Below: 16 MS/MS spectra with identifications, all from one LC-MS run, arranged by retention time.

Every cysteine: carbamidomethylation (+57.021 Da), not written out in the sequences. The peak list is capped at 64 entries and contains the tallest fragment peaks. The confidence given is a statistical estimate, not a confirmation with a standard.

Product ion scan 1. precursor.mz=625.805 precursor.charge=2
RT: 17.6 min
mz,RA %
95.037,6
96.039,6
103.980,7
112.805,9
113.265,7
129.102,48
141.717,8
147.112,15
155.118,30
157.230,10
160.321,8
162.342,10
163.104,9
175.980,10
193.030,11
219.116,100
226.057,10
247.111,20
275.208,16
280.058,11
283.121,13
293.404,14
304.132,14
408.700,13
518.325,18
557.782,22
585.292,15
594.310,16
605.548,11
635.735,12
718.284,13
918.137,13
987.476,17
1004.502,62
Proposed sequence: M[Oxidation]VGNDEATAAKK
Estimated probability: 90%
Not ruled out: none in contention
Formula: C50H87N15O20S; Cleavages seen: 5 of 11; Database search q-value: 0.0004; Stretches of unproven order: M1-V2, N4-A7, T8-A10
Fragment assignments:
| m/z | ion |
|---|---|
| 219.116 | a2 |
| 1004.502 | y10 |
| 129.102 | y1-H2O |
| 247.111 | b2 |
| 518.325 | y5 |
| 987.476 | y10-NH3 |
| 275.208 | y2 |
| 147.112 | y1 |
| 304.132 | b3 |

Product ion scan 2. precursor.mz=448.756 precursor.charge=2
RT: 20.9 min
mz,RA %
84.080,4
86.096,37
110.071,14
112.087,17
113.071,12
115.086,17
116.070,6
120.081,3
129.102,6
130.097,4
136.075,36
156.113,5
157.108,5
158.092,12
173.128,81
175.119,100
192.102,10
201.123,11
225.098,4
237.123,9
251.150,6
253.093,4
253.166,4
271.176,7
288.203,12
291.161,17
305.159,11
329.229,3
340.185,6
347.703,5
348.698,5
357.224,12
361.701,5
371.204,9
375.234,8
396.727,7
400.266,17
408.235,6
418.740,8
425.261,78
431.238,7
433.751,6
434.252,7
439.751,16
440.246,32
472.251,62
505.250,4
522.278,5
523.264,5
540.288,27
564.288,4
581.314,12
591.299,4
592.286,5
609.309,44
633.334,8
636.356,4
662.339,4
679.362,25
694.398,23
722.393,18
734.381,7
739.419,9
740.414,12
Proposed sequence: RSIDHIR
Estimated probability: 99%
Not ruled out: none in contention
Formula: C37H65N15O11; Cleavages seen: 4 of 6; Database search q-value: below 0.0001; Stretches of unproven order: R1-I3
Fragment assignments:
| m/z | ion |
|---|---|
| 175.119 | y1 |
| 173.128 | internal SI-CO |
| 425.261 | y3 |
| 472.251 | b4 |
| 609.309 | b5 |
| 86.096 | imm(L/I) |
| 440.246 | precursor-NH3 2+ |
| 540.288 | y4 |
| 694.398 | a6 |
| 722.393 | b6 |
| 112.087 | imm(R-NH3) |
| 439.751 | precursor-H2O 2+ |
| 110.071 | imm(H) |
| 581.314 | a5 |
| 158.092 | y1-NH3 |
| 357.224 | b3 |
| 288.203 | y2 |
| 201.123 | internal SI |
| 305.159 | b5 2+ |
| 271.176 | y2-NH3 |
| 408.235 | y3-NH3 |
| 251.150 | internal HI |
| 361.701 | b6 2+ |
| 522.278 | y4-H2O |
| 523.264 | y4-NH3 |
| 592.286 | b5-NH3 |
| 157.108 | y1-H2O |
| 591.299 | b5-H2O |
| 253.093 | internal DH |
| 225.098 | internal DH-CO |
| 329.229 | a3 |

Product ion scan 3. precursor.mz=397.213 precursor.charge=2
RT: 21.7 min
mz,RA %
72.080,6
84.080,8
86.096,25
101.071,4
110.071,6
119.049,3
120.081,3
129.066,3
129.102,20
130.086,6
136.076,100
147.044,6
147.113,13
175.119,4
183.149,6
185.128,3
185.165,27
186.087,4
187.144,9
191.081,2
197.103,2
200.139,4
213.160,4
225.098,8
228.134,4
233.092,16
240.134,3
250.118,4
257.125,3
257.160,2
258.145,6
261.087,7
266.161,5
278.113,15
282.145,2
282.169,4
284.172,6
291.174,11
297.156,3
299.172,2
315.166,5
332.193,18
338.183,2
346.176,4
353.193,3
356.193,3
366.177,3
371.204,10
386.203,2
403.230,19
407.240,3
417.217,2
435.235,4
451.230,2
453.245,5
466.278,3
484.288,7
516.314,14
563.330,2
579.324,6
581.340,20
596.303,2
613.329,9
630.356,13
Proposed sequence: YNLAGQK
Estimated probability: 99%
Not ruled out: none in contention
Formula: C35H56N10O11; Cleavages seen: 5 of 6; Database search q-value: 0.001; Stretches of unproven order: G5-Q6
Fragment assignments:
| m/z | ion |
|---|---|
| 136.076 | imm(Y) |
| 86.096 | imm(L/I) |
| 129.102 | y1-H2O |
| 403.230 | y4 |
| 332.193 | y3 |
| 278.113 | b2 |
| 516.314 | y5 |
| 147.113 | y1 |
| 630.356 | y6 |
| 613.329 | y6-NH3 |
| 84.080 | imm(K-NH3) |
| 261.087 | b2-NH3 |
| 130.086 | y1-NH3 |
| 258.145 | y2-NH3 |
| 315.166 | y3-NH3 |
| 186.087 | internal GQ |
| 101.071 | imm(Q) |
| 250.118 | a2 |
| 228.134 | internal NL |
| 200.139 | internal NL-CO |
| 185.128 | internal LA |
| 356.193 | internal NLAG |
| 257.125 | internal AGQ |
| 129.066 | internal AG |
| 386.203 | y4-NH3 |
| 257.160 | y2-H2O |
| 299.172 | internal NLA |

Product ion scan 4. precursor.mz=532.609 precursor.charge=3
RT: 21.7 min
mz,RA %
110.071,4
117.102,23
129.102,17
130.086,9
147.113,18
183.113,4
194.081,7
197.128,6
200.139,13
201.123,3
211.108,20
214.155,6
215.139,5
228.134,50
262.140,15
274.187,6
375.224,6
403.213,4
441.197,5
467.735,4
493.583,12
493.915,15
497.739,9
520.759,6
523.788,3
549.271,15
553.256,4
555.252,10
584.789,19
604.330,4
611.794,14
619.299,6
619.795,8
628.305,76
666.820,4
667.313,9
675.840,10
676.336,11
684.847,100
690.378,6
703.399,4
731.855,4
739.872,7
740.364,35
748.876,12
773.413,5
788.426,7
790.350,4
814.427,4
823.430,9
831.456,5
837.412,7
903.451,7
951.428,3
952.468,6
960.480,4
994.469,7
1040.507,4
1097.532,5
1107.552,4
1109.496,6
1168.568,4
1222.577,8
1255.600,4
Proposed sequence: VQISAGHDREQLDK
Estimated probability: 99%
Not ruled out: none in contention
Formula: C66H110N22O24; Cleavages seen: 11 of 13; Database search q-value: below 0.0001; Stretches of unproven order: R9-Q11
Fragment assignments:
| m/z | ion |
|---|---|
| 684.847 | y12 2+ |
| 628.305 | y11 2+ |
| 228.134 | b2 |
| 740.364 | y13-NH3 2+ |
| 211.108 | b2-NH3 |
| 584.789 | y10 2+ |
| 147.113 | y1 |
| 129.102 | y1-H2O |
| 549.271 | y9 2+ |
| 262.140 | y2 |
| 200.139 | a2 |
| 748.876 | y13 2+ |
| 676.336 | b7-NH3 |
| 675.840 | y12-H2O 2+ |
| 130.086 | y1-NH3 |
| 619.795 | y11-NH3 2+ |
| 903.451 | y7 |
| 788.426 | y6 |
| 739.872 | y13-H2O 2+ |
| 520.759 | y8 2+ |
| 619.299 | y11-H2O 2+ |
| 375.224 | y3 |
| 1097.532 | y9 |
| 183.113 | internal IS-H2O |
| 1255.600 | y11 |
| 1168.568 | y10 |
| 1040.507 | y8 |
| 110.071 | imm(H) |
| 201.123 | internal IS |

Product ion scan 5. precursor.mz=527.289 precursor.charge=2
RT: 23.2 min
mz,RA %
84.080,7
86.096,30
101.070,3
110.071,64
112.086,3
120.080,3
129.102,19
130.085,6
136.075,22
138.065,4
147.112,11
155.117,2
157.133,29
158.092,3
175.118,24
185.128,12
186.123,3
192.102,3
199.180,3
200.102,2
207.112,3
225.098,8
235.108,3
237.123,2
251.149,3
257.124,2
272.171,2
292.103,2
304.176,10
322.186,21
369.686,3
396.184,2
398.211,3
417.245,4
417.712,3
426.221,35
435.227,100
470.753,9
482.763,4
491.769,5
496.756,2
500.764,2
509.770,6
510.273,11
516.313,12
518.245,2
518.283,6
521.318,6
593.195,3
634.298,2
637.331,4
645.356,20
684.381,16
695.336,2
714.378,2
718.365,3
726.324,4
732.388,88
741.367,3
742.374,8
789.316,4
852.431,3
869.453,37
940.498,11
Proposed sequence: ALHSEVLER
Estimated probability: 99%
Not ruled out: none in contention
Formula: C45H76N14O15; Cleavages seen: 7 of 8; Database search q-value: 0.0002; Stretches of unproven order: L7-E8
Fragment assignments:
| m/z | ion |
|---|---|
| 435.227 | y7 2+ |
| 732.388 | y6 |
| 110.071 | imm(H) |
| 869.453 | y7 |
| 426.221 | y7-H2O 2+ |
| 86.096 | imm(L/I) |
| 157.133 | a2 |
| 175.118 | y1 |
| 322.186 | b3 |
| 645.356 | y5 |
| 185.128 | b2 |
| 516.313 | y4 |
| 304.176 | b3-H2O |
| 225.098 | internal HS |
| 518.283 | precursor-H2O 2+ |
| 491.769 | y8 2+ |
| 637.331 | b6 |
| 482.763 | y8-H2O 2+ |
| 417.245 | y3 |
| 158.092 | y1-NH3 |
| 112.086 | imm(R-NH3) |
| 251.149 | internal LH |
| 714.378 | y6-H2O |

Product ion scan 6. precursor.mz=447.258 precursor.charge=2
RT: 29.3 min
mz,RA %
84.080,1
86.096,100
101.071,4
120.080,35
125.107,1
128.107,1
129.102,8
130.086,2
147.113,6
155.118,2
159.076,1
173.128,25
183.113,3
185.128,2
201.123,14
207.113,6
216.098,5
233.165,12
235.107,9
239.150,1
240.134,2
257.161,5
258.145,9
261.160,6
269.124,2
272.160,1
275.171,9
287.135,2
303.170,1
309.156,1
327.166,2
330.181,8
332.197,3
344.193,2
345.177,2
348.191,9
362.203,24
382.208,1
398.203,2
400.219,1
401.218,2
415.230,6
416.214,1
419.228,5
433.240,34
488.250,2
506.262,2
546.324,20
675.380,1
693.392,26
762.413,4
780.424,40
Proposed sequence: ISFIASQK
Estimated probability: 99%
Not ruled out: none in contention
Formula: C41H68N10O12; Cleavages seen: 7 of 7; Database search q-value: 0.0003; Stretches of unproven order: none
Fragment assignments:
| m/z | ion |
|---|---|
| 86.096 | imm(L/I) |
| 780.424 | y7 |
| 120.080 | imm(F) |
| 433.240 | y4 |
| 693.392 | y6 |
| 173.128 | a2 |
| 362.203 | y3 |
| 546.324 | y5 |
| 201.123 | b2 |
| 233.165 | internal FI-CO |
| 348.191 | b3 |
| 258.145 | y2-NH3 |
| 275.171 | y2 |
| 235.107 | internal SF |
| 330.181 | b3-H2O |
| 129.102 | y1-H2O |
| 415.230 | y4-H2O |
| 261.160 | internal FI |
| 147.113 | y1 |
| 207.113 | internal SF-CO |
| 419.228 | internal SFIA |
| 216.098 | internal SQ |
| 257.161 | y2-H2O |
| 101.071 | imm(Q) |
| 762.413 | y7-H2O |
| 332.197 | internal FIA |
| 183.113 | b2-H2O |
| 185.128 | internal IA |
| 269.124 | internal ASQ-H2O |
| 287.135 | internal ASQ |
| 130.086 | y1-NH3 |
| 344.193 | y3-H2O |
| 345.177 | y3-NH3 |
| 272.160 | internal IAS |
| 84.080 | imm(K-NH3) |
| 159.076 | internal AS |
| 400.219 | internal IASQ |
| 416.214 | y4-NH3 |
| 675.380 | y6-H2O |

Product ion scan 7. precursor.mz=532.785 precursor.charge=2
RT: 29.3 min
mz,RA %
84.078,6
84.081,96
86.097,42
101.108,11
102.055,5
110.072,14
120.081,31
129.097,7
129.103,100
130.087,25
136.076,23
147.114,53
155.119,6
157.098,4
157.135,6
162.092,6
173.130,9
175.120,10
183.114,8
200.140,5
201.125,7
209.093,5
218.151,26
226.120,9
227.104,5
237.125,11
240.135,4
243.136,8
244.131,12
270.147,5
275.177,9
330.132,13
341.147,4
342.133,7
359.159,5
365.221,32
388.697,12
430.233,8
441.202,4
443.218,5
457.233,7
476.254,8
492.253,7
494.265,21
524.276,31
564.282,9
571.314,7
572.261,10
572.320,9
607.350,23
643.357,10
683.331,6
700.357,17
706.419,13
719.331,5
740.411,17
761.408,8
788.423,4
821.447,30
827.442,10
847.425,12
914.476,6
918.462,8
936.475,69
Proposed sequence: KDDVLEFAK
Estimated probability: 99%
Not ruled out: none in contention
Formula: C48H77N11O16; Cleavages seen: 8 of 8; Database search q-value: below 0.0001; Stretches of unproven order: none
Fragment assignments:
| m/z | ion |
|---|---|
| 129.103 | y1-H2O |
| 84.081 | imm(K-NH3) |
| 936.475 | y8 |
| 147.114 | y1 |
| 86.097 | imm(L/I) |
| 365.221 | y3 |
| 120.081 | imm(F) |
| 524.276 | precursor-NH3 2+ |
| 821.447 | y7 |
| 218.151 | y2 |
| 130.087 | y1-NH3 |
| 607.350 | y5 |
| 494.265 | y4 |
| 700.357 | b6 |
| 330.132 | internal DDV |
| 706.419 | y6 |
| 847.425 | b7 |
| 244.131 | b2 |
| 101.108 | a1 |
| 226.120 | b2-H2O |
| 243.136 | internal LE |
| 918.462 | b8 |
| 476.254 | y4-H2O |
| 571.314 | b5 |
| 457.233 | internal DVLE |
| 201.125 | y2-NH3 |
| 342.133 | b3-NH3 |
| 683.331 | b6-NH3 |
| 359.159 | b3 |
| 200.140 | y2-H2O |
| 102.055 | imm(E) |
| 227.104 | b2-NH3 |
| 443.218 | internal DDVL |
| 341.147 | b3-H2O |
| 441.202 | b4-NH3 |

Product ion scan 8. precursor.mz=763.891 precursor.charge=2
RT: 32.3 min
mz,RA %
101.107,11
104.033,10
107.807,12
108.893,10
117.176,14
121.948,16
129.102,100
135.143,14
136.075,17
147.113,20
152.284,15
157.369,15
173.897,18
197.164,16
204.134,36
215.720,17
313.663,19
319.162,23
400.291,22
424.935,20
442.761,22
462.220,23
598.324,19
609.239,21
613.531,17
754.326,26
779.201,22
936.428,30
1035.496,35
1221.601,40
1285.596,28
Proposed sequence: KLTVVM[Oxidation]VYEEDGK
Estimated probability: 90%
Not ruled out: none in contention
Formula: C67H111N15O23S; Cleavages seen: 4 of 12; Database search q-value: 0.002; Stretches of unproven order: K1-L2, T3-E10
Fragment assignments:
| m/z | ion |
|---|---|
| 129.102 | y1-H2O |
| 1221.601 | y11-CH4SO |
| 204.134 | y2 |
| 1285.596 | y11 |
| 319.162 | y3 |
| 147.113 | y1 |
| 136.075 | imm(Y) |
| 101.107 | a1 |

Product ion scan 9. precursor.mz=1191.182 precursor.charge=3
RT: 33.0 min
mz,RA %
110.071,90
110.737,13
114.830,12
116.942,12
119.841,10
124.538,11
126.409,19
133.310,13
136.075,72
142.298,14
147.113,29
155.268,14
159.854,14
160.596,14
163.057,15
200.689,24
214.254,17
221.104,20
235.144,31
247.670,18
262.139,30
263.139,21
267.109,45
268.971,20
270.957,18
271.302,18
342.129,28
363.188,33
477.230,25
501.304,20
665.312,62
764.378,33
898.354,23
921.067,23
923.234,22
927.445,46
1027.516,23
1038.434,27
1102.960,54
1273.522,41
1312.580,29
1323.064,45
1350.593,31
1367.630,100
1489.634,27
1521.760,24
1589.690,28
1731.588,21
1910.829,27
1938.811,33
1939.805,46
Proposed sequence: YVETNERGEAYYNYGEHEPDEVYVSTNTDK
Estimated probability: 90%
Not ruled out: none in contention
Formula: C155H219N39O59; Cleavages seen: 14 of 29; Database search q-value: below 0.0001; Stretches of unproven order: Y1-V2, E3-Y11, Y12-N13, Y14-E16, P19-E21, S25-T26
Fragment assignments:
| m/z | ion |
|---|---|
| 1367.630 | y12 |
| 110.071 | imm(H) |
| 136.075 | imm(Y) |
| 665.312 | y6 |
| 1102.960 | b18 2+ |
| 1939.805 | b16 isotope |
| 927.445 | y8 |
| 1323.064 | b22 2+ |
| 267.109 | internal EH |
| 1273.522 | b21 2+ |
| 363.188 | y3 |
| 764.378 | y7 |
| 1938.811 | b16 |
| 235.144 | a2 |
| 1350.593 | y12-NH3 |
| 262.139 | y2 |
| 147.113 | y1 |
| 1312.580 | b11 |
| 342.129 | internal EPD |
| 1589.690 | b13 |
| 1910.829 | a16 |
| 1038.434 | b17 2+ |
| 477.230 | y4 |
| 263.139 | b2 |

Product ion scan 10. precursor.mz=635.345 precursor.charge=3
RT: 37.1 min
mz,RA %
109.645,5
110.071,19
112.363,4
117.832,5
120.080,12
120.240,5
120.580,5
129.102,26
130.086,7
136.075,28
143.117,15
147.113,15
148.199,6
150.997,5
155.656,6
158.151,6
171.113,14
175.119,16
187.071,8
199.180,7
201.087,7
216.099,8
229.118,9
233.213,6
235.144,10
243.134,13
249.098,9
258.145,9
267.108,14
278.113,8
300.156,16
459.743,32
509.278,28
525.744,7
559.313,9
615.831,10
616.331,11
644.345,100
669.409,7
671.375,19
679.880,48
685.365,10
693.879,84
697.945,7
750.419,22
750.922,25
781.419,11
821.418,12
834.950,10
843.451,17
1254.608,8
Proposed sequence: KPQAENIHVVNGVIEGLS
Estimated probability: 90%
Not ruled out: none in contention
Formula: C83H138N24O27; Cleavages seen: 8 of 17; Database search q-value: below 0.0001; Stretches of unproven order: K1-I7, V10-N11, E15-G16, L17-S18
Fragment assignments:
| m/z | ion |
|---|---|
| 644.345 | b12 2+ |
| 693.879 | b13 2+ |
| 459.743 | b8 2+ |
| 509.278 | b9 2+ |
| 750.922 | b14 2+ isotope |
| 750.419 | b14 2+ |
| 110.071 | imm(H) |
| 843.451 | b16 2+ |
| 300.156 | internal IEG |
| 143.117 | internal GL-CO |
| 171.113 | internal GL |
| 243.134 | internal IE |
| 616.331 | b11 2+ isotope |
| 781.419 | b7 |
| 685.365 | b13-NH3 2+ |
| 615.831 | b11 2+ |
| 258.145 | y3-H2O |
| 187.071 | internal EG |
| 201.087 | internal AE |

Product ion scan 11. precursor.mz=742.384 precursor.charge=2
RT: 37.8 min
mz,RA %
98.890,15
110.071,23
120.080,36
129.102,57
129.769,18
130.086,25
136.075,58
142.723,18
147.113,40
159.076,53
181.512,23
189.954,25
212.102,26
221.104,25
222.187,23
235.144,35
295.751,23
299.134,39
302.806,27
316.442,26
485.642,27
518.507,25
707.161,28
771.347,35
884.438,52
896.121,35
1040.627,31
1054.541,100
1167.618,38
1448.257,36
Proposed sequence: TGASIGLLYSTEGSK
Estimated probability: 90%
Not ruled out: none in contention
Formula: C64H106N16O24; Cleavages seen: 6 of 14; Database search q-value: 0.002; Stretches of unproven order: T1-G2, A3-S4, G6-L7, Y9-S14
Fragment assignments:
| m/z | ion |
|---|---|
| 1054.541 | y10 |
| 136.075 | imm(Y) |
| 129.102 | y1-H2O |
| 159.076 | b2 |
| 884.438 | y8 |
| 147.113 | y1 |
| 299.134 | b4-H2O |
| 1167.618 | y11 |
| 771.347 | y7 |
| 212.102 | b3-H2O |
| 130.086 | y1-NH3 |

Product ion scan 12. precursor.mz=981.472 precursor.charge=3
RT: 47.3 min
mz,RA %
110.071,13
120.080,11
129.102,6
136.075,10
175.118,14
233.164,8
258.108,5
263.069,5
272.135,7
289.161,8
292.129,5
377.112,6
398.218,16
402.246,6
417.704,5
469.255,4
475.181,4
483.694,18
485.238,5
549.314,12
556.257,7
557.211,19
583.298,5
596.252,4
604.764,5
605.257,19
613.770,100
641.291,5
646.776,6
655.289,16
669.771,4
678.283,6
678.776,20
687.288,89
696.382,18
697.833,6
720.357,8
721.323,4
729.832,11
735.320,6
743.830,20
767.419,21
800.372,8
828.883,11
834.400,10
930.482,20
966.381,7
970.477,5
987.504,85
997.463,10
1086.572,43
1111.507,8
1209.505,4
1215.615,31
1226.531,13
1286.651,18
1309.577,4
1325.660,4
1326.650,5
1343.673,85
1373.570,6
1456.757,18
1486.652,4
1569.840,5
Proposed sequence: FLHANHNYNDM[Oxidation]LLGAEVGYAFFINR
Estimated probability: 99%
Not ruled out: none in contention
Formula: C135H192N36O37S; Cleavages seen: 22 of 24; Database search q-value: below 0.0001; Stretches of unproven order: F1-H3
Fragment assignments:
| m/z | ion |
|---|---|
| 613.770 | b10 2+ |
| 687.288 | b11 2+ |
| 1343.673 | y12 |
| 987.504 | y8 |
| 1086.572 | y9 |
| 1215.615 | y10 |
| 767.419 | y6 |
| 678.776 | b11-NH3 2+ |
| 743.830 | b12 2+ |
| 930.482 | y7 |
| 605.257 | b10-NH3 2+ |
| 1456.757 | y13 |
| 696.382 | y5 |
| 1286.651 | y11 |
| 398.218 | b3 |
| 175.118 | y1 |
| 110.071 | imm(H) |
| 1226.531 | b10 |
| 549.314 | y4 |
| 828.883 | b14 2+ |
| 120.080 | imm(F) |
| 136.075 | imm(Y) |
| 834.400 | b7 |
| 997.463 | b8 |
| 233.164 | a2 |
| 720.357 | b6 |
| 1111.507 | b9 |
| 800.372 | b13 2+ |
| 289.161 | y2 |
| 556.257 | b9 2+ |
| 272.135 | y2-NH3 |
| 402.246 | y3 |
| 1373.570 | b11 |
| 678.283 | b11-H2O 2+ |
| 377.112 | internal NDM[Oxidation] |
| 735.320 | b12-NH3 2+ |
| 583.298 | b5 |
| 417.704 | b7 2+ |
| 263.069 | internal DM[Oxidation] |
| 1326.650 | y12-NH3 |
| 258.108 | internal GAE |
| 970.477 | y8-NH3 |
| 1569.840 | y14 |
| 292.129 | internal GYA |
| 604.764 | b10-H2O 2+ |
| 1486.652 | b12 |
| 469.255 | b4 |
| 1309.577 | b11-CH4SO |
| 1209.505 | b10-NH3 |
| 1325.660 | y12-H2O |

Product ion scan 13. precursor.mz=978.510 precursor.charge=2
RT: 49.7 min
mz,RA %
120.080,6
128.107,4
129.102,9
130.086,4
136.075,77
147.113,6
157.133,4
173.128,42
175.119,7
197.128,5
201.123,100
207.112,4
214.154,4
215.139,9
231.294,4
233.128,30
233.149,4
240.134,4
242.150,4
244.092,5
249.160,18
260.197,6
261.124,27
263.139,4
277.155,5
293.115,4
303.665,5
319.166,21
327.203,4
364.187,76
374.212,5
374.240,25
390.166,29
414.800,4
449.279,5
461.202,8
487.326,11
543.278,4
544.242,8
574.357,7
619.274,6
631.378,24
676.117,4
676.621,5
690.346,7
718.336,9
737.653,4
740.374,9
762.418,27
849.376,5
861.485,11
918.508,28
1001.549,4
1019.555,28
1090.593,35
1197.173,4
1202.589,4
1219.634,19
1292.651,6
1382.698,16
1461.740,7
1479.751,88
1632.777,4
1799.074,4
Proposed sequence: TVYLPYEATGVMGSIGGIK
Estimated probability: 99%
Not ruled out: none in contention
Formula: C89H142N20O27S; Cleavages seen: 16 of 18; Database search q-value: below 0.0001; Stretches of unproven order: T1-V2
Fragment assignments:
| m/z | ion |
|---|---|
| 201.123 | b2 |
| 1479.751 | y15 |
| 136.075 | imm(Y) |
| 364.187 | b3 |
| 173.128 | a2 |
| 1090.593 | y12 |
| 233.128 | internal PY-CO |
| 390.166 | internal PYE |
| 1019.555 | y11 |
| 918.508 | y10 |
| 261.124 | internal PY |
| 762.418 | y8 |
| 374.240 | y4 |
| 631.378 | y7 |
| 1219.634 | y13 |
| 249.160 | internal YL-CO |
| 1382.698 | y14 |
| 487.326 | y5 |
| 861.485 | y9 |
| 740.374 | y15 2+ |
| 129.102 | y1-H2O |
| 461.202 | internal PYEA |
| 1461.740 | y15-H2O |
| 574.357 | y6 |
| 260.197 | y2 |
| 147.113 | y1 |
| 619.274 | internal PYEATG |
| 277.155 | internal YL |
| 293.115 | internal YE |
| 1001.549 | y11-H2O |
| 263.139 | internal VY |
| 130.086 | y1-NH3 |

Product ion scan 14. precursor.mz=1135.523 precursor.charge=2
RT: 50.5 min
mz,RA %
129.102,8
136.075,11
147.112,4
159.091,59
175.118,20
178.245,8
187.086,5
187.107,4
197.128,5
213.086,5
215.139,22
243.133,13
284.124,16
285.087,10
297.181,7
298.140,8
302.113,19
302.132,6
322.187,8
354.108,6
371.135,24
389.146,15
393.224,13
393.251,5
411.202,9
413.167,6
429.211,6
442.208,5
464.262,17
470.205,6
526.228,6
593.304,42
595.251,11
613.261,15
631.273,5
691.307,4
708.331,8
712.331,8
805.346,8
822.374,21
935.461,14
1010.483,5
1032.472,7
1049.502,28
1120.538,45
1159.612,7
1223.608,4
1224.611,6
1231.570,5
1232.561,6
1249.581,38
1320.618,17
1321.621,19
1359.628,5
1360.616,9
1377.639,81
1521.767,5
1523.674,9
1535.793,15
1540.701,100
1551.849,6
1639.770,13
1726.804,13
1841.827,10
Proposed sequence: ELWDSVYGAEANINDEAAFR
Estimated probability: 99%
Not ruled out: none in contention
Formula: C100H144N26O35; Cleavages seen: 18 of 19; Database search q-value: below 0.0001; Stretches of unproven order: E1-L2
Fragment assignments:
| m/z | ion |
|---|---|
| 1540.701 | y14 |
| 1377.639 | y13 |
| 159.091 | imm(W) |
| 1120.538 | y10 |
| 593.304 | y5 |
| 1249.581 | y11 |
| 1049.502 | y9 |
| 371.135 | internal WDS-H2O |
| 215.139 | a2 |
| 822.374 | y7 |
| 175.118 | y1 |
| 302.113 | internal WD |
| 1321.621 | y12 isotope |
| 464.262 | y4 |
| 1320.618 | y12 |
| 284.124 | internal DSV-H2O |
| 389.146 | internal WDS |
| 613.261 | b5-H2O |
| 935.461 | y8 |
| 243.133 | b2 |
| 1726.804 | y16 |
| 393.224 | y3 |
| 1639.770 | y15 |
| 136.075 | imm(Y) |
| 1841.827 | y17 |
| 411.202 | b3-H2O |
| 1523.674 | y14-NH3 |
| 1360.616 | y13-NH3 |
| 708.331 | y6 |
| 712.331 | b6-H2O |
| 322.187 | y2 |
| 805.346 | y7-NH3 |
| 1032.472 | y9-NH3 |
| 302.132 | internal DSV |
| 1232.561 | y11-NH3 |
| 429.211 | b3 |
| 526.228 | b4-H2O |
| 631.273 | b5 |
| 1359.628 | y13-H2O |
| 1231.570 | y11-H2O |
| 187.107 | internal SV |
| 691.307 | y6-NH3 |

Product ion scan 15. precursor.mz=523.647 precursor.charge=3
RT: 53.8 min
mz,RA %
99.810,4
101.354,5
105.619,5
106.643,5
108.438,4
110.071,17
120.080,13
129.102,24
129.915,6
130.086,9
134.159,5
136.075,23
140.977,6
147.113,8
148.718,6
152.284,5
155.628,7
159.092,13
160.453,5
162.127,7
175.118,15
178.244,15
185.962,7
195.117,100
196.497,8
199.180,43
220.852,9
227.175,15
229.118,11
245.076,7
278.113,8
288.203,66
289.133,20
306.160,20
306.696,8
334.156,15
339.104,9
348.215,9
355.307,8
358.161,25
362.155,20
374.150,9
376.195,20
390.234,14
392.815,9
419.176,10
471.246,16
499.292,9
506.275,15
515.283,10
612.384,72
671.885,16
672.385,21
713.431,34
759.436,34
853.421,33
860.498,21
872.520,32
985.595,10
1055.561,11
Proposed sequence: LILDELLDIKDLR
Estimated probability: 99%
Not ruled out: none in contention
Formula: C71H125N17O22; Cleavages seen: 6 of 12; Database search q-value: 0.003; Stretches of unproven order: L3-E5, D8-D11
Fragment assignments:
| m/z | ion |
|---|---|
| 288.203 | y2 |
| 199.180 | a2 |
| 759.436 | y6 |
| 872.520 | y7 |
| 358.161 | internal LDE |
| 672.385 | y11 2+ isotope |
| 471.246 | internal ILDE |
| 671.885 | y11 2+ |
| 227.175 | b2 |
| 175.118 | y1 |
| 985.595 | y8 |

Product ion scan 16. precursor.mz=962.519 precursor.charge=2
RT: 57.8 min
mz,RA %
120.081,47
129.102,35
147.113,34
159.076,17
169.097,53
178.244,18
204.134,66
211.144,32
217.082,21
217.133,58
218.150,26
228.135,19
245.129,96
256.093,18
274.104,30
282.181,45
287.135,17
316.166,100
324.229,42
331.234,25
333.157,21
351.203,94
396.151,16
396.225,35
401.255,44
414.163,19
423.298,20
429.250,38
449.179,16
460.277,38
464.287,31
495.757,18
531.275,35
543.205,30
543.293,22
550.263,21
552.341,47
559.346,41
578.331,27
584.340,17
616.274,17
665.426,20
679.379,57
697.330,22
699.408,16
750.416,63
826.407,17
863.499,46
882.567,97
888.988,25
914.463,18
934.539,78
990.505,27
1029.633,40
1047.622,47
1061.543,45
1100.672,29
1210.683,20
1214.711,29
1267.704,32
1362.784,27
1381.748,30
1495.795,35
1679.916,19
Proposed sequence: FPALNNGYIALATNLFGK
Estimated probability: 99%
Not ruled out: none in contention
Formula: C91H138N22O24; Cleavages seen: 17 of 17; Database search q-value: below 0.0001; Stretches of unproven order: none
Fragment assignments:
| m/z | ion |
|---|---|
| 316.166 | b3 |
| 245.129 | b2 |
| 351.203 | y3 |
| 934.539 | y9 |
| 204.134 | y2 |
| 750.416 | y7 |
| 217.133 | a2 |
| 679.379 | y6 |
| 169.097 | internal PA |
| 120.081 | imm(F) |
| 1047.622 | y10 |
| 863.499 | y8 |
| 282.181 | internal PAL |
| 1061.543 | b10 |
| 401.255 | a4 |
| 429.250 | b4 |
| 1495.795 | y14 |
| 396.225 | internal PALN |
| 129.102 | y1-H2O |
| 147.113 | y1 |
| 1267.704 | y12 |
| 464.287 | y4 |
| 1381.748 | y13 |
| 578.331 | y5 |
| 990.505 | b9 |
| 888.988 | y17 2+ |
| 543.293 | b5 |
| 697.330 | b7-NH3 |
| 1210.683 | y11 |
| 228.135 | internal LN |
| 1679.916 | y16 |
| 287.135 | internal ATN |
| 449.179 | internal NNGY |
Looks chimeric with: TDGTGEFNAFPLIVEIAK/2 at m/z 961.50, with b2 217.082, y2 218.150, b3 274.104, y3 331.234, y4 460.277, y5 559.346, y8 882.567, y9 1029.633, y10 1100.672, y11 1214.711

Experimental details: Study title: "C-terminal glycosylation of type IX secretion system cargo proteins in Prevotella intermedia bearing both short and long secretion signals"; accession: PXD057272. In terms of species, the sample is from Prevotella intermedia ATCC 25611 = DSM 20706. Recorded for this sample: strain: ATCC 25611; medium: brain-heart infusion and tryptic soy broth with hemin, vitamin K and cysteine; time: 24 h growth. Enzyme: trypsin. Which instrument? Orbitrap Fusion Lumos.